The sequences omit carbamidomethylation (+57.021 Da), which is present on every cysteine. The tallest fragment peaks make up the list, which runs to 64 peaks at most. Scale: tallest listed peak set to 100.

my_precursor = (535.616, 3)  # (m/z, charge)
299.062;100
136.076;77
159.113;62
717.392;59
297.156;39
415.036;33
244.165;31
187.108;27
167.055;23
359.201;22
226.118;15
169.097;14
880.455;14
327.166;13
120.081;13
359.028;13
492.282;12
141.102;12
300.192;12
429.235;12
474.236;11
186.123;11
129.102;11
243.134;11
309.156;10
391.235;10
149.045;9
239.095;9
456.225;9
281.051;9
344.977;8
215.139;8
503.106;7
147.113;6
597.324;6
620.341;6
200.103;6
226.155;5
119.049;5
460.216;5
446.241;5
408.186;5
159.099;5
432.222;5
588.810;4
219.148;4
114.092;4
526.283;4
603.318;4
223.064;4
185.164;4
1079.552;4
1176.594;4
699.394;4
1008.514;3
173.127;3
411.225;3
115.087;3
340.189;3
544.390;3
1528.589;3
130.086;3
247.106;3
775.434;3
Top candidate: SVLEPAQYPQTFPK, very high, 99%
PTMs: none; Elemental formula: C75H113N17O22; Share of listed intensity explained: 65%; Backbone bonds with an ion: 12 of 13; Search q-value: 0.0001; Protein: Cholesterol oxidase (ASPBRDRAFT_204420, A0A1L9URA2); Location: 254-267; Protein's organism: Aspergillus brasiliensis; Order taken from the database: S1-V2
Peak identities:
299.062;100 <none>
136.076;77 <Imm-Y>
159.113;62 <a2>
717.392;59 <y6>
297.156;39 <int PAQ>
415.036;33 <none>
244.165;31 <y2>
187.108;27 <b2>
167.055;23 <none>
359.201;22 <y6++>
226.118;15 <int PQ>
169.097;14 <b2-H2O>
880.455;14 <y7>
327.166;13 <int PQT>
120.081;13 <Imm-F>
359.028;13 <none>
492.282;12 <y4>
141.102;12 <none>
300.192;12 <b3>
429.235;12 <b4>
474.236;11 <int PQTF>
186.123;11 <none>
129.102;11 <y1-H2O>
243.134;11 <int LE>
309.156;10 <int PQT-H2O>
391.235;10 <y3>
149.045;9 <none>
239.095;9 <none>
456.225;9 <none>
281.051;9 <none>
344.977;8 <none>
215.139;8 <int LE-CO>
503.106;7 <none>
147.113;6 <y1>
597.324;6 <b6>
620.341;6 <y5>
200.103;6 <int AQ>
226.155;5 <y2-H2O>
119.049;5 <none>
460.216;5 <int PAQY>
446.241;5 <none>
408.186;5 <none>
159.099;5 <none>
432.222;5 <y7-NH3++>
588.810;4 <y10++>
219.148;4 <none>
114.092;4 <none>
526.283;4 <b5>
603.318;4 <y5-NH3>
223.064;4 <none>
185.164;4 <none>
1079.552;4 <y9>
1176.594;4 <y10>
699.394;4 <none>
1008.514;3 <y8>
173.127;3 <none>
411.225;3 <b4-H2O>
115.087;3 <none>
340.189;3 <int LEP>
544.390;3 <none>
1528.589;3 <none>
130.086;3 <y1-NH3>
247.106;3 <none>
775.434;3 <none>

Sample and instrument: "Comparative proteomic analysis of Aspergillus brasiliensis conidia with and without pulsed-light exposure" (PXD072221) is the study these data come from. Source species: Aspergillus brasiliensis CBS 101740. The digest was prepared with trypsin. Instrument for these spectra: Q Exactive HF.